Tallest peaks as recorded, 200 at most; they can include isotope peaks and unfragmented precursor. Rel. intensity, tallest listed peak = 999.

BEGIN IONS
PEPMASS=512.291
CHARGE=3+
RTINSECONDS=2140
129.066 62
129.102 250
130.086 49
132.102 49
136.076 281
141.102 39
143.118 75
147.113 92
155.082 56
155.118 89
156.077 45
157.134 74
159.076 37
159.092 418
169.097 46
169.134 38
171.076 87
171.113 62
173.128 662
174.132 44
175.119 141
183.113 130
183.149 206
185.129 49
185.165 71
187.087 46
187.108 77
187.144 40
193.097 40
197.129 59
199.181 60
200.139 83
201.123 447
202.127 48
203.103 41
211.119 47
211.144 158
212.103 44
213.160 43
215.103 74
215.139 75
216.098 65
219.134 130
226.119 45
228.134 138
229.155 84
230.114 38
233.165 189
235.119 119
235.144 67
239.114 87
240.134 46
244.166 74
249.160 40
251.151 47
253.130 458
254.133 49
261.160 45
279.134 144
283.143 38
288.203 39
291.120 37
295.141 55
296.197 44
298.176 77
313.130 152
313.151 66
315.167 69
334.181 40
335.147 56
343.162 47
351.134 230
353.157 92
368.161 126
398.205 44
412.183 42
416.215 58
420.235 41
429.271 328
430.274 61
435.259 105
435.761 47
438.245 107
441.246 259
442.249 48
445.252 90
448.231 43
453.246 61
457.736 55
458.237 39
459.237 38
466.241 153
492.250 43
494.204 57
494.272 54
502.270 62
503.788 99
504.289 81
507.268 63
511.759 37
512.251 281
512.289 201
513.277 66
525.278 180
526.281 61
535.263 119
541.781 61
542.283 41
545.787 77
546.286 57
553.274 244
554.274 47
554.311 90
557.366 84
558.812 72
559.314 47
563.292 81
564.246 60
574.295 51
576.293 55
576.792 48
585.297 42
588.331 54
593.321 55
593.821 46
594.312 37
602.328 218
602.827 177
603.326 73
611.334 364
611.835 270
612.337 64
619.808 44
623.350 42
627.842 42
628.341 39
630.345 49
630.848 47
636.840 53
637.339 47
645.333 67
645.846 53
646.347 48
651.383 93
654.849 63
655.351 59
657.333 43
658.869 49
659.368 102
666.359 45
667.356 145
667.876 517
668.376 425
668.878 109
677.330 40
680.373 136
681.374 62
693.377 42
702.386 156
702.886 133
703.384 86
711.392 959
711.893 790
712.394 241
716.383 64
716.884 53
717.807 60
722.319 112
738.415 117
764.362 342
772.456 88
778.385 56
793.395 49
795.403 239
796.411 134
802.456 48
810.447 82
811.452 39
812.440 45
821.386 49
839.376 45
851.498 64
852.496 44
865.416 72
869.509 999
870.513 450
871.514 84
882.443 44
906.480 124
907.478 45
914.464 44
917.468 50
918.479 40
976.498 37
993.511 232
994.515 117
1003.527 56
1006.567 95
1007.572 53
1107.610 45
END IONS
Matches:
1) LSINTHPSQKPLSI (99%)
Modifications: none
Calculated mass: 1533.8515 Da
Intensity explained: 47%
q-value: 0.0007
From protein: Complement C3 (C3, P01024)
Position in protein: 409-422
Order not shown by the fragments: S8-Q9
Labelled peaks: 132.102 (y1), 173.128 (a2), 174.132 (a2+i), 183.113 (b2-H2O), 201.123 (b2), 202.127 (b2+i), 219.134 (y2), 295.141 (int(PSQ-H2O)), 296.197 (b3-H2O), 298.176 (int(PLS)), 313.151 (int(PSQ)), 315.167 (int(SIN)), 335.147 (int(NTH-H2O)), 353.157 (int(NTH)), 416.215 (int(SINT)), 429.271 (y4), 430.274 (y4+i), 435.259 (y8^2), 435.761 (y8^2+i), 441.246 (int(PSQK)), 442.249 (int(PSQK)+i), 466.241 (int(INTH)), 503.788 (y9^2), 504.289 (y9^2+i), 512.289 (p^3), 554.311 (y10^2), 557.366 (y5), 593.321 (b11-H2O^2), 593.821 (b11-H2O^2+i), 602.328 (b11^2), 602.827 (b11^2+i), 603.326 (b11^2+2i), 611.334 (y11^2), 611.835 (y11^2+i), 612.337 (y11^2+2i), 651.383 (int(PSQKPL)), 658.869 (b12^2), 659.368 (y12-NH3^2), 666.359 (b6), 667.876 (y12^2), 668.376 (y12^2+i), 668.878 (y12^2+2i), 693.377 (b13-H2O^2), 702.386 (b13^2), 702.886 (b13^2+i), 703.384 (b13^2+2i), 711.392 (y13^2), 711.893 (y13^2+i), 712.394 (y13^2+2i), 772.456 (y7), 851.498 (y8-H2O), 852.496 (y8-H2O+i), 869.509 (y8), 870.513 (y8+i), 871.514 (y8+2i), 1006.567 (y9), 1007.572 (y9+i), 1107.610 (y10)

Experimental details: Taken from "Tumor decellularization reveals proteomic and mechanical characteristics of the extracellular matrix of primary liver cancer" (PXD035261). The biological source of the sample is Homo sapiens. Enzyme: trypsin. The instrument in this experiment was Orbitrap Fusion Lumos; ions were fragmented by HCD.